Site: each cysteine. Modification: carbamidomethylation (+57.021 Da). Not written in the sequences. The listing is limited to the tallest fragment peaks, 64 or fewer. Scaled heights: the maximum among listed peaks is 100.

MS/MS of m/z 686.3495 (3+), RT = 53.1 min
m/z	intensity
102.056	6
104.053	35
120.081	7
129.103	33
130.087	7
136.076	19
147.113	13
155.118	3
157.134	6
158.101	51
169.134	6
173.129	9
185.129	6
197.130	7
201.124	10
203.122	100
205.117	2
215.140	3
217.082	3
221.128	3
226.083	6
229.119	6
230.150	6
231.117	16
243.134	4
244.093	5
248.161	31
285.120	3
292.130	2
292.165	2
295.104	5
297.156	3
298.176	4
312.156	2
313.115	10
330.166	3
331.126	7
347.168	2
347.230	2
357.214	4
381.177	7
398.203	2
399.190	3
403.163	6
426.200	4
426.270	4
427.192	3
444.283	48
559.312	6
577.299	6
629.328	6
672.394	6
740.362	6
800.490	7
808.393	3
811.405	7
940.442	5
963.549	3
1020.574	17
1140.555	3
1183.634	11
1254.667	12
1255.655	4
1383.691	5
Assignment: MVENSLEAYGYKLDPVTK (almost certain)
Modified residues: none
Mass error: +3.9 ppm
Bonds covered: 12 of 17
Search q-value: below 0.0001
Source protein: Formate acetyltransferase (pflB, A0AAE6IX37)
Residues: 113-130
What each peak is:
102.056	6	Imm-E
104.053	35	Imm-M
120.081	7	unknown
129.103	33	y1-H2O
130.087	7	y1-NH3
136.076	19	Imm-Y
147.113	13	y1
155.118	3	unknown
157.134	6	unknown
158.101	51	unknown
169.134	6	internal PV-CO
173.129	9	internal SL-CO
185.129	6	unknown
197.130	7	internal PV
201.124	10	internal SL
203.122	100	a2
205.117	2	unknown
215.140	3	internal LE-CO
217.082	3	unknown
221.128	3	unknown
226.083	6	internal EN-H2O
229.119	6	internal VE
230.150	6	y2-H2O
231.117	16	b2
243.134	4	internal LE
244.093	5	internal EN
248.161	31	y2
285.120	3	unknown
292.130	2	internal AYG
292.165	2	internal YK
295.104	5	unknown
297.156	3	unknown
298.176	4	internal PVT
312.156	2	internal DPV
313.115	10	internal ENS-H2O
330.166	3	internal SLE
331.126	7	internal ENS
347.168	2	unknown
347.230	2	y3
357.214	4	internal KLD
381.177	7	unknown
398.203	2	unknown
399.190	3	unknown
403.163	6	unknown
426.200	4	unknown
426.270	4	y4-H2O
427.192	3	unknown
444.283	48	y4
559.312	6	y5
577.299	6	unknown
629.328	6	unknown
672.394	6	y6
740.362	6	unknown
800.490	7	y7
808.393	3	unknown
811.405	7	unknown
940.442	5	unknown
963.549	3	y8
1020.574	17	y9
1140.555	3	unknown
1183.634	11	y10
1254.667	12	y11
1255.655	4	unknown
1383.691	5	unknown

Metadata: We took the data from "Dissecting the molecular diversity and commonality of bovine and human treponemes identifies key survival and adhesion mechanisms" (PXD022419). Recorded for this sample: material: cell pellet. Digest: trypsin. These spectra were measured on Q Exactive.